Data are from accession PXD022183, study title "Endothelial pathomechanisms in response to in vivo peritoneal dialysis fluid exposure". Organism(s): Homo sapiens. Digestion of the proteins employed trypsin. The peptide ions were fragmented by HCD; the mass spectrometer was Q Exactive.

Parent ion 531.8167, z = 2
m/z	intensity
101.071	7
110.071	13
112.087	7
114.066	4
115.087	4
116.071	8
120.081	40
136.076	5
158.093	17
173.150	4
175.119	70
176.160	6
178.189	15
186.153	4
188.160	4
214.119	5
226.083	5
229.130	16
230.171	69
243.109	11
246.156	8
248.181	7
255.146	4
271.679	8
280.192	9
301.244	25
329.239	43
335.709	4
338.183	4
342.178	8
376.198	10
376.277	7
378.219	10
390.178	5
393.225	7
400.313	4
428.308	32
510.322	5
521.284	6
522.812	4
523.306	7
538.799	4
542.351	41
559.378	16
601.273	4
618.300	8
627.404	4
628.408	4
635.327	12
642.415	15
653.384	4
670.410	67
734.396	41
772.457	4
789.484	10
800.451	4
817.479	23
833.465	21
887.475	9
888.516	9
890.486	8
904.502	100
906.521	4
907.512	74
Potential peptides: {"(tmt)-VVNQFAR": "high, 99%"}
Modifications: a TMT 6/10/11-plex tag on the N-terminus | Elemental formula: C45[13C]4H80N13[15N]O12 | Precursor error: +0.4 ppm | Bonds covered: 6 of 6 | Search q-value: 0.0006 | From protein: Mitochondrial intermediate peptidase (MIPEP, Q99797) | Residues: 539-545 | Organism: Homo sapiens | Neutral mass: 1061.619 Da | Residues whose order the peaks leave open: none
Assignments:
101.071  imm Q
112.087  imm R-NH3
120.081  imm F
158.093  y(1)-NH3
175.119  y(1)
214.119  int(VN)
229.130  y(2)-NH3
230.171  cleaved tag
243.109  int(NQ)
246.156  y(2)
301.244  a(1)
329.239  b(1)
342.178  int(VNQ)
376.198  y(3)-NH3
390.178  int(NQF)
393.225  y(3)
400.313  a(2)
428.308  b(2)
521.284  y(4)
522.812  precursor-H2O 2+
523.306  precursor-NH3 2+
542.351  b(3)
618.300  y(5)-NH3
635.327  y(5)
642.415  a(4)
653.384  b(4)-NH3
670.410  b(4)
734.396  y(6)
789.484  a(5)
800.451  b(5)-NH3
817.479  b(5)
888.516  b(6)